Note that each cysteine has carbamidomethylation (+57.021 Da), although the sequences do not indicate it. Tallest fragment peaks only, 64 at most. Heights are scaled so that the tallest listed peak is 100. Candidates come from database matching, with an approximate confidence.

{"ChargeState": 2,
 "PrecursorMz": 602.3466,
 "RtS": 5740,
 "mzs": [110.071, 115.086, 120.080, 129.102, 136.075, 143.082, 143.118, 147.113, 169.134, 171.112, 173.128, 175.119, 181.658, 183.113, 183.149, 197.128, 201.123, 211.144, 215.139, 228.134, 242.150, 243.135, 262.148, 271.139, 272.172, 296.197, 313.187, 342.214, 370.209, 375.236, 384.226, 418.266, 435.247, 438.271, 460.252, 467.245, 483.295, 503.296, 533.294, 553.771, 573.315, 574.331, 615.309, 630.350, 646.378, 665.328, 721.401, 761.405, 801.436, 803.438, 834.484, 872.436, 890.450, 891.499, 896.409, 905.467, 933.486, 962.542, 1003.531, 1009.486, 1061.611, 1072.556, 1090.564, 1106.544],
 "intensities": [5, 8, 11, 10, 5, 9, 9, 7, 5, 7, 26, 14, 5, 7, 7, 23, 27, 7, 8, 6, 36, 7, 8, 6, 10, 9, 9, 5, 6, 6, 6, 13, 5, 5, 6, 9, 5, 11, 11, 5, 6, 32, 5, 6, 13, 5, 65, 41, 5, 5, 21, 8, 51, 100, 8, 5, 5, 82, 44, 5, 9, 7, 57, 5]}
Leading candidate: AAVAGLFAQLSR
Est. probability: 99%
PTMs: none; Elemental formula: C54H90N16O15; Calculated monoisotopic mass: 1202.6772 Da; Explained intensity: 47%; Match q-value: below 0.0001; From protein: Putative inactive phenolphthiocerol synthesis polyketide synthase type I Pks1 (pks1, P96285); Residues: 1294-1305; Species: Mycobacterium tuberculosis; Precursor neutral mass: 1202.679 Da; Stretches of unproven order: none
Fragment matches:
mz,ion
115.086,a2
120.080,immonium F
143.082,b2
143.118,internal-AV-CO
171.112,internal-AV
175.119,y1
228.134,internal-VAG
242.150,b3
262.148,y2
313.187,b4
342.214,a5
370.209,b5
375.236,y3
483.295,b6
503.296,y4
574.331,y5
721.401,y6
834.484,y7
891.499,y8
962.542,y9
1061.611,y10
Probably mixed in: ISLEDLDSALK/2 at m/z 602.33, with y1 147.113, b2 201.123, y4 418.266, y5 533.294, y6 646.378, y7 761.405, y8 890.450, y9 1003.531, y10 1090.564

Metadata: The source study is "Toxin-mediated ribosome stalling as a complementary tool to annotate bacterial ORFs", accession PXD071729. Derived from Mycobacterium tuberculosis H37Rv. Protease for the digest: trypsin. Spectra from Orbitrap Eclipse.